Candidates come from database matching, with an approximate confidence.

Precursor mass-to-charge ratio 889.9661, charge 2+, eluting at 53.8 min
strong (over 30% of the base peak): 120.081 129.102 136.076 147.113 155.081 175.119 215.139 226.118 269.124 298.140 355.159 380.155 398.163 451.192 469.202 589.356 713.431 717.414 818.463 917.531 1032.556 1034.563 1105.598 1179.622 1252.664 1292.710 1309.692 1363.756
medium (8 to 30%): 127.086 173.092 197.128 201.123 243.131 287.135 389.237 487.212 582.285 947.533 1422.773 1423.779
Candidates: unidentified

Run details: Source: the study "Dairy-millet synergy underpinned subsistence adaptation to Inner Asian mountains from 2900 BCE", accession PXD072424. The sample: organism: Homo sapiens; material: dental calculus; extract: EDTA demineralization, FASP tryptic digest. Cleavage enzyme: trypsin. Data were collected on Q Exactive HF.